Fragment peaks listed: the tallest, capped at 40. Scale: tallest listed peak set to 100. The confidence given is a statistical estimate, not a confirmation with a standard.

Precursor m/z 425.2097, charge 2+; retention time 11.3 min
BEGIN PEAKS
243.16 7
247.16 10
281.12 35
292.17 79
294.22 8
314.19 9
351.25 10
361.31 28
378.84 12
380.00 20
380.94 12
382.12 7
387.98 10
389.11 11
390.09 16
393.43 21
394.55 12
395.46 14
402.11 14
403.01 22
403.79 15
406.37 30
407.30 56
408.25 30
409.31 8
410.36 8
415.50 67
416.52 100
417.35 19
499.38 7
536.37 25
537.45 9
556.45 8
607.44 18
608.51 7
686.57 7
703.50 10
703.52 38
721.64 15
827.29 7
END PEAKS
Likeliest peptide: AGNAEIM[Oxidation]K (prob. 0.99)
Mods: oxidation on M7
Molecular formula: C34H60N10O13S
Mass error: -1.6 ppm
Intensity explained: 42%
Bonds covered: 7 of 7
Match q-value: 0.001
Identified fragments:
parent-H2O++	416.52
y_3	407.30
b_7	703.52
y_6++	361.31
y_4	536.37
y_5	607.44
y_7++	390.09
y_6	721.64
y_4 isotope	537.45
b_4	314.19
b_6	556.45
y_2	294.22
b_7-NH3	686.57
y_5 isotope	608.51
b_3	243.16

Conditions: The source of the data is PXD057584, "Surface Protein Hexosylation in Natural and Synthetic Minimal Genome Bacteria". The study's record names Mycoplasmoides genitalium G37 and Mycoplasma mycoides subsp. capri str. GM12. Sample conditions: strain: JCVI-Syn3A; material: membrane-enriched cell fraction; genotype: synthetic minimal genome; medium: SP4 medium with 3 mg/mL maltose; time: stationary phase; extract: trypsin/Lys-C digest, C18 cleanup. Digestion protease: trypsin. Which instrument? LTQ Orbitrap Velos Pro. Expect fragment mass errors of up to 0.5 m/z.